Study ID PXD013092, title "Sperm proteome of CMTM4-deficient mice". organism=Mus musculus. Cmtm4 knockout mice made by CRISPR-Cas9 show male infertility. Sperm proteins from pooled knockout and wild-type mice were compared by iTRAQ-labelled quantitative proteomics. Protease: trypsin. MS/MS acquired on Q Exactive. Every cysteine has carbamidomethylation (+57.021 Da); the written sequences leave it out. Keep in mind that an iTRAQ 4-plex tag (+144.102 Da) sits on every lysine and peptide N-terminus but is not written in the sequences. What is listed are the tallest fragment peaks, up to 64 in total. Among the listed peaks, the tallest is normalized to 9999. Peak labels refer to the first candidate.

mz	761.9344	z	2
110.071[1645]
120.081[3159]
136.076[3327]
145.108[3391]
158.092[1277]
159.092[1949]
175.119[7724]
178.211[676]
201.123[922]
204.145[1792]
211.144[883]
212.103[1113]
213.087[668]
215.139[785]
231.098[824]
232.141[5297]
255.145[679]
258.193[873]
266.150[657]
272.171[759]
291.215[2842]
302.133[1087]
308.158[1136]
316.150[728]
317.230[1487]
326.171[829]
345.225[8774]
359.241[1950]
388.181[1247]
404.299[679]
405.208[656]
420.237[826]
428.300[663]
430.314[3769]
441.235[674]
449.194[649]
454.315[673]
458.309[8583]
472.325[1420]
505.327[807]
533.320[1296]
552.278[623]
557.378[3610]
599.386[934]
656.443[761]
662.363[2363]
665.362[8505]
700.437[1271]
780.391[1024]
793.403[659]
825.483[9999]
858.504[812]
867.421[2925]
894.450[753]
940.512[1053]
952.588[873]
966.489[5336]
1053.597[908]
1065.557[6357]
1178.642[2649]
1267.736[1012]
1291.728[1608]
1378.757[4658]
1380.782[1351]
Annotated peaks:
175.119,y1 +R
405.208,y3 +TE
552.278,y4 +F
665.362,y5 +L
780.391,y6 +D
867.421,y7 +S
966.489,y8 +V
1065.557,y9 +V
1178.642,y10 +L
1291.728,y11 +L
232.141,b1 +S
345.225,b2 +L
458.309,b3 +L
557.378,b4 +V
656.443,b5 +V
858.504,b7 +SD
158.092,y1-NH3
388.181,y3-NH3
204.145,a1
317.230,a2
430.314,a3
213.087,int(TE-H2O)
231.098,int(TE)
302.133,int(VSD)
316.150,int(SDL)
120.081,Imm-F
145.108,cleaved tag
Likeliest peptide: SLLVVSDLFTER, high
Mods: only the fixed ones; Molecular formula: C66[13C]3H115N16[15N]O21; Explained intensity: 61%; Cleavages seen: 10 of 11; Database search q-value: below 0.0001; Protein: Huntingtin (Htt, P42859); Protein's organism: Mus musculus; Observed mass: 1521.854 Da; Order not shown by the fragments: T10-E11